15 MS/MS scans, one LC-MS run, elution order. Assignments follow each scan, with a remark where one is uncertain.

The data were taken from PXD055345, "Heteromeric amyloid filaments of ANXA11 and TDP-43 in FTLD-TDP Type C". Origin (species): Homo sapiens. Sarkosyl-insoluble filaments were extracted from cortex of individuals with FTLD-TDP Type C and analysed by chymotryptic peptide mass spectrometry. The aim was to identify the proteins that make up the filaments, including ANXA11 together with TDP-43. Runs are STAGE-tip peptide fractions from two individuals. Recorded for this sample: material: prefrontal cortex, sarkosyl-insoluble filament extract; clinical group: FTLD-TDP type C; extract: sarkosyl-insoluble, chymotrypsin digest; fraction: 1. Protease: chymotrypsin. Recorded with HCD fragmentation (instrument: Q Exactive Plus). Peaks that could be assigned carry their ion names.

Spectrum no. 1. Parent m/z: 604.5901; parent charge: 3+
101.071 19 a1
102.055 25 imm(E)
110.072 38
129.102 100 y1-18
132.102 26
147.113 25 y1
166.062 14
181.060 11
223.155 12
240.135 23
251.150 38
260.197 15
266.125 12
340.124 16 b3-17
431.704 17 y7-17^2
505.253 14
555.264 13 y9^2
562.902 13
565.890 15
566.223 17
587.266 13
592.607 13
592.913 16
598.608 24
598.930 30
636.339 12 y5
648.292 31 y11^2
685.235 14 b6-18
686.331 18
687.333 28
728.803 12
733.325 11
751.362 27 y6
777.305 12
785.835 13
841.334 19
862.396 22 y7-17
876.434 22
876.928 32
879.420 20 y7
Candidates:
#1 QNNC(cam)GETEQDTEKMK - 0.90
Protein's organism: Homo sapiens

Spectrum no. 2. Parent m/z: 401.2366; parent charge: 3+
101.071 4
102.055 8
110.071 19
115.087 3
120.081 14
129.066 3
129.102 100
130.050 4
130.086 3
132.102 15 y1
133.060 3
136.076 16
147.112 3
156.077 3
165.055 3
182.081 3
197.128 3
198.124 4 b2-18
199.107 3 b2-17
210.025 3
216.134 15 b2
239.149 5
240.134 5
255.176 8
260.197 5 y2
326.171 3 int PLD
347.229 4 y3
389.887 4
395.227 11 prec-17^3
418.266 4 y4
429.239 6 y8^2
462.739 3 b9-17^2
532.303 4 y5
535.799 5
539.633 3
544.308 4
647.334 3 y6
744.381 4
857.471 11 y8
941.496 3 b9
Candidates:
#1 KSKPLDNASKL selected as M+1 - 0.99
Protein's organism: Homo sapiens

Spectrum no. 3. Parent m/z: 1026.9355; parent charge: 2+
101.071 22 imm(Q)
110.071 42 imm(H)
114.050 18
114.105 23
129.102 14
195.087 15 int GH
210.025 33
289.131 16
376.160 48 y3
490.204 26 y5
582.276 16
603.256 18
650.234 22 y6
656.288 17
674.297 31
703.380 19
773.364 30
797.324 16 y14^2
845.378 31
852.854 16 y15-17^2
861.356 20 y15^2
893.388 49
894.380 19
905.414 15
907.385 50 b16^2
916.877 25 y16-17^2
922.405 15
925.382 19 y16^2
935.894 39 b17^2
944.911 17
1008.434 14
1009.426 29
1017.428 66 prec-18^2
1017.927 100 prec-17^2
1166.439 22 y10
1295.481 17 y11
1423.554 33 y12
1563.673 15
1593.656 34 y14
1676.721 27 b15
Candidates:
#1 TTQQGIQEC(cam)REAC(cam)GGHGY selected as M+1 - 0.99
Protein's organism: Homo sapiens

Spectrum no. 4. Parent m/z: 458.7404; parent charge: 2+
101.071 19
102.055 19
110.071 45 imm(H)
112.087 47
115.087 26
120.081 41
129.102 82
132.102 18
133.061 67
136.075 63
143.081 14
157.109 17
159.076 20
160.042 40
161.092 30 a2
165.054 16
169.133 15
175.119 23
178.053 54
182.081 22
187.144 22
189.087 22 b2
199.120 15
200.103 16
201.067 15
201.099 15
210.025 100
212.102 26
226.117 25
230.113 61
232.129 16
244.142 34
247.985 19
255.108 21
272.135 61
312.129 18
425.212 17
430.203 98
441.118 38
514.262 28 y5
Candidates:
#1 TSTISSHLA - 0.30

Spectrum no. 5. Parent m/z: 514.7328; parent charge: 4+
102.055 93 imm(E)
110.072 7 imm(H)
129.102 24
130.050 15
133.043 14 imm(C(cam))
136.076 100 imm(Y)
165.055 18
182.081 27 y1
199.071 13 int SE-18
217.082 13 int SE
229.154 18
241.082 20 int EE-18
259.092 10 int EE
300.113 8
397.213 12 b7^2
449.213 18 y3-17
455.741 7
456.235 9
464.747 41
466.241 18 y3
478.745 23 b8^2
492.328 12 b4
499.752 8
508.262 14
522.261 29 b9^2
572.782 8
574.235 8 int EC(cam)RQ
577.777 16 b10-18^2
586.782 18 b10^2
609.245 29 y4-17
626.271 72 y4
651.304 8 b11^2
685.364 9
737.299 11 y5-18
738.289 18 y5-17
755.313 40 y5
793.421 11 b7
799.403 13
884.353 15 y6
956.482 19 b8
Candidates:
#1 KIIHEDGYSEEEC(cam)RQY - 0.99
Protein's organism: Homo sapiens

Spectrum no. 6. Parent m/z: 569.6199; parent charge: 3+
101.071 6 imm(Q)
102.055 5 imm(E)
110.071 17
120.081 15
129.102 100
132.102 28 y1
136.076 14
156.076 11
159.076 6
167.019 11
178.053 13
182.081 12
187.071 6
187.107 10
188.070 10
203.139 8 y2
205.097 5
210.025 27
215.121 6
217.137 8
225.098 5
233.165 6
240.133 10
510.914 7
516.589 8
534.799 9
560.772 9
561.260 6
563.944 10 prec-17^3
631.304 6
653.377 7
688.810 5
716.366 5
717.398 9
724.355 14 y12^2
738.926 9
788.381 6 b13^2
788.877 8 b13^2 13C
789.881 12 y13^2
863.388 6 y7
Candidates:
#1 KMLEKDVC(cam)EKQDAL - 0.90
Protein's organism: Homo sapiens

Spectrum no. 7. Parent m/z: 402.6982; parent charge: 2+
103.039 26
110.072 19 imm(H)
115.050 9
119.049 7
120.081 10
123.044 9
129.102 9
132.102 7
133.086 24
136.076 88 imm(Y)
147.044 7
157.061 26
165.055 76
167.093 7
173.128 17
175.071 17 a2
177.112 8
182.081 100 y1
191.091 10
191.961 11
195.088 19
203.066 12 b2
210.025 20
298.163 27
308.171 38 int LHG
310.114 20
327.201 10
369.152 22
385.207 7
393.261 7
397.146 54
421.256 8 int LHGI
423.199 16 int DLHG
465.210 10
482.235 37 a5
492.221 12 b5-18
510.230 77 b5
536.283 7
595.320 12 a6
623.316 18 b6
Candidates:
#1 SDLHGIY - 0.40
#2 SDGHLIY - 0.15
#3 SPTHSLY - 0.05
The fragments do not clearly separate these candidates.

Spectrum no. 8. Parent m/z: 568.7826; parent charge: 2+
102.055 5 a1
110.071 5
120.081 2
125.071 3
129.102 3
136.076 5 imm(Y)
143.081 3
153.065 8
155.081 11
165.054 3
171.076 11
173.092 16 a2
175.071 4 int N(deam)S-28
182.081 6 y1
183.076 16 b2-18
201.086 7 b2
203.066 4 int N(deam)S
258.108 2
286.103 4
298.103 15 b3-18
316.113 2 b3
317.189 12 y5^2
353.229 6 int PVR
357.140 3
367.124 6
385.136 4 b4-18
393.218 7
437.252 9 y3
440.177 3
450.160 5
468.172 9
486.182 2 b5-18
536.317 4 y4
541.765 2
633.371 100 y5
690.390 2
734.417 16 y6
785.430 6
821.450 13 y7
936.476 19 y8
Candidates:
#1 EAN(deam)STPVRVY - 0.99
Protein's organism: Homo sapiens

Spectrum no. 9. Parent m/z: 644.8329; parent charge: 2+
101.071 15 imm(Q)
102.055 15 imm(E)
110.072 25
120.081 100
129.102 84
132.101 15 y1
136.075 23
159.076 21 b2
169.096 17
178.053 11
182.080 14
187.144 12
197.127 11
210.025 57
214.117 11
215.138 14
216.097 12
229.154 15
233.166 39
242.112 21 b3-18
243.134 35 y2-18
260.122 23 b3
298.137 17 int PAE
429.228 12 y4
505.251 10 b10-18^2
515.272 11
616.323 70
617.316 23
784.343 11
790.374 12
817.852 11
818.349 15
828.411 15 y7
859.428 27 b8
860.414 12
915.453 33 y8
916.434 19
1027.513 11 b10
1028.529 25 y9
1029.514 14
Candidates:
#1 TGTLSDRQPAEL selected as M+1 - 0.99
Protein's organism: Homo sapiens

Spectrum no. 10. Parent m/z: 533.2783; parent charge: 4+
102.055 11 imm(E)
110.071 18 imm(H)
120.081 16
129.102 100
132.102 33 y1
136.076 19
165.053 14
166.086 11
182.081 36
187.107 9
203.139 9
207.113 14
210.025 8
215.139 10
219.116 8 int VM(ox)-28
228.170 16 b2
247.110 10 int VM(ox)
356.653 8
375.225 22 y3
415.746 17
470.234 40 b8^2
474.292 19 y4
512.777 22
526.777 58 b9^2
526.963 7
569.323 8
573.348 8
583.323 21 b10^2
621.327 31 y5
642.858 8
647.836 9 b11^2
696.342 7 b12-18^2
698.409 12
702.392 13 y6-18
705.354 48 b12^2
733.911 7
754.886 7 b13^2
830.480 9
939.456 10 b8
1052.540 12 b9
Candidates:
#1 VKHTRDSDIIEDVM(ox)VKDL selected as M+1 - 0.98
Protein's organism: Homo sapiens

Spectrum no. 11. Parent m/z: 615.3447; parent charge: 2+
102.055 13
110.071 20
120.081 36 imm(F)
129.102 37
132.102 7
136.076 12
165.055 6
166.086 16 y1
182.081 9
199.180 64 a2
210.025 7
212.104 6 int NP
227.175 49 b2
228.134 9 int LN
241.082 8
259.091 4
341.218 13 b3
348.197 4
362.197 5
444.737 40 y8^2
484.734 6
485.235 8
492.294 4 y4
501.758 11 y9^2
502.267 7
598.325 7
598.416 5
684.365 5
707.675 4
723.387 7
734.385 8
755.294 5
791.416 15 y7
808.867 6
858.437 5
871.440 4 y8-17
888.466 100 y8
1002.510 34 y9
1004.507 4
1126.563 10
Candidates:
#1 LLNPGNQRGIF selected as M+1 - 0.99
Protein's organism: Homo sapiens

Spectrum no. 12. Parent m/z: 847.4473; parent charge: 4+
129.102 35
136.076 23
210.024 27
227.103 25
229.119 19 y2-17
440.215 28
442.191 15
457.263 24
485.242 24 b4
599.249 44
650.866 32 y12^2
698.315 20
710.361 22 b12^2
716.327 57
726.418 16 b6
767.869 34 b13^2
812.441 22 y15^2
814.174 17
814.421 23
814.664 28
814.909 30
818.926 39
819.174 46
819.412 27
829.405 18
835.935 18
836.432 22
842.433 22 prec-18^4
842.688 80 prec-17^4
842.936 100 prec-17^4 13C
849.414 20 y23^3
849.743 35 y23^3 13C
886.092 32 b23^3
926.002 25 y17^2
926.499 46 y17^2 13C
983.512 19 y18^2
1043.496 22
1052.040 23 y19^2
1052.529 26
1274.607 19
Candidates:
#1 NVRDIKIGPEC(cam)HDVQPPEGRSRDGLLTVNL selected as M+2 - 0.90
Protein's organism: Homo sapiens

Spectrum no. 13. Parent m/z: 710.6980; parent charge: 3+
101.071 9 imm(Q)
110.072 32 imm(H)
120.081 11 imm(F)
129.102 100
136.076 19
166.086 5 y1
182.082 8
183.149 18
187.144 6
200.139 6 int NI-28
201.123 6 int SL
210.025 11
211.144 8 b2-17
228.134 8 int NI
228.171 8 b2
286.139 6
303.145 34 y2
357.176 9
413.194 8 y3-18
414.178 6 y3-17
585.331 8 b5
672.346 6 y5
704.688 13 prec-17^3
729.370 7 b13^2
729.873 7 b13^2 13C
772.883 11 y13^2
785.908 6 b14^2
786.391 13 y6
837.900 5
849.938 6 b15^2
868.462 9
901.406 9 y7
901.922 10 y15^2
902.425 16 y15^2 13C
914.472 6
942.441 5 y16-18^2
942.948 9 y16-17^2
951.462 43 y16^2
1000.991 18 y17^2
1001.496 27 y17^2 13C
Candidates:
#1 KVVEEMRGSLVDNIQQHF selected as M+1 - 0.99
Protein's organism: Homo sapiens

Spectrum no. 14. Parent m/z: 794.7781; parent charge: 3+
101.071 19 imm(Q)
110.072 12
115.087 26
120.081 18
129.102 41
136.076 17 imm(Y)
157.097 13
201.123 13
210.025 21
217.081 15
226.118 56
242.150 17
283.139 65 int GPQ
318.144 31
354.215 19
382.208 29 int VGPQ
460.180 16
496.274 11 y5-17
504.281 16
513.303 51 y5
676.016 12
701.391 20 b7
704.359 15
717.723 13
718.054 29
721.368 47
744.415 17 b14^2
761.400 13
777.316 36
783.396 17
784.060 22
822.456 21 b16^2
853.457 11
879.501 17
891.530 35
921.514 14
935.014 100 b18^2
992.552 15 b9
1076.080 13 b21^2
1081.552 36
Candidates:
#1 ATTRSIAKYPVGIEVGPQPQGVL selected as M+1 - 0.90
Protein's organism: Homo sapiens

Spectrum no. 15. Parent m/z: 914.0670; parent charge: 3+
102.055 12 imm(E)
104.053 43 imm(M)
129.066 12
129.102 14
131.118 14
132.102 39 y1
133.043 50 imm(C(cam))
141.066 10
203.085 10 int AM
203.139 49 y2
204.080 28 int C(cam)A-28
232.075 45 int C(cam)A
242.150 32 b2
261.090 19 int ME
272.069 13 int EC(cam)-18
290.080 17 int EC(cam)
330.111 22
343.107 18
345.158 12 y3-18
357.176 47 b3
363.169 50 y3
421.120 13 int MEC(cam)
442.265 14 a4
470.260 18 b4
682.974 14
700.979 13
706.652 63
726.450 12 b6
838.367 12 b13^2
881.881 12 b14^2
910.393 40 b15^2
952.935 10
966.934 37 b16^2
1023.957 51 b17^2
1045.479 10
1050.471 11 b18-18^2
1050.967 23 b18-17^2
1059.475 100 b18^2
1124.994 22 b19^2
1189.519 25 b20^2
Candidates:
#1 LQDIKKPDC(cam)DDW(diox)ESGLNAMEC(cam)AL - 0.80